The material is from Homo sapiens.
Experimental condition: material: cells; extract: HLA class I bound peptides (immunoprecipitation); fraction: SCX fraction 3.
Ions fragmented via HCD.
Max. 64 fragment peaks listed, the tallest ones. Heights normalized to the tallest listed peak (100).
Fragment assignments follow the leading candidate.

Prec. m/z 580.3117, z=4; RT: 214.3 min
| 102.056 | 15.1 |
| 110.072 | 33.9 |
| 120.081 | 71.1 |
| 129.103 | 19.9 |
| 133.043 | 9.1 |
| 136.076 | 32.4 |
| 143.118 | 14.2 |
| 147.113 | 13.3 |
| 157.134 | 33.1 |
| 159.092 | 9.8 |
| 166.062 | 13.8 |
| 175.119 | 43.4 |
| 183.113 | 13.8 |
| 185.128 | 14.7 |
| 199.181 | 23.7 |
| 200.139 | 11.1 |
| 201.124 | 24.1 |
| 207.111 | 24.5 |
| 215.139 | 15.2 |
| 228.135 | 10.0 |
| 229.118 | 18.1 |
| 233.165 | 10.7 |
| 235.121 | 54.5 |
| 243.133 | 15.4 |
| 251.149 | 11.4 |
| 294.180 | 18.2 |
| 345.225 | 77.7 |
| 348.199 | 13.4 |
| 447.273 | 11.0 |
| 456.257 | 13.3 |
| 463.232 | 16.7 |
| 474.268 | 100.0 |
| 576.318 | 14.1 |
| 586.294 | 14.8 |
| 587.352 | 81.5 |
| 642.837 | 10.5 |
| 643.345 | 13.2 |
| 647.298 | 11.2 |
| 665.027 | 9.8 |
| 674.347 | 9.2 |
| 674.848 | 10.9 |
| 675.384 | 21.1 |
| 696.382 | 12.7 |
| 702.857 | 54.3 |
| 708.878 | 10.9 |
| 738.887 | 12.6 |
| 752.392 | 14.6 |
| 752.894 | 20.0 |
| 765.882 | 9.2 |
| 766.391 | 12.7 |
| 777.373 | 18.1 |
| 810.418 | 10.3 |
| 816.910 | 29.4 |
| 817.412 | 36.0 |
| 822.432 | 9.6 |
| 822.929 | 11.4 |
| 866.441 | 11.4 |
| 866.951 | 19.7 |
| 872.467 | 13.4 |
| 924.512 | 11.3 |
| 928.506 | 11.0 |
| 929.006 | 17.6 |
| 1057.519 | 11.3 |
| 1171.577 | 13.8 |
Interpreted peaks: y1 +R 175.12; y3 +GI 345.23; y4 +E 474.27; y5 +L 587.35; y5(2+) 294.18; y14(2+) 822.43; y16(2+) +LV 928.51; y17(3+) +H 665.03; b2 +LD 229.12; b4 +PH 463.23; b5 +L 576.32; b6 +V 675.38; b14(2+) 816.91; b15(2+) +V 866.44; y4-H2O 456.26; a2 201.12; int PHLV 447.27; imm E 102.06; imm H 110.07; imm C(cam) 133.04; b14(2+) 13C 817.41; y14(2+) 13C 822.93; y16(2+) 13C 929.01
Peptide call: LDPHLVLDQLRC(+57.02)N(+0.98)GVLEGIR 85%; or LDPHLVLDQ(+0.98)LRC(+57.02)NGVLEGIR 15%
Mods: carbamidomethylation on C12 and deamidation on N13; Formula: C100H168N30O31S; Precursor mass error: -1.5 ppm; Matched intensity: 46%; Cleavages seen: 10 of 19; Residues whose order the peaks leave open: L1-D2, L7-G14, G18-I19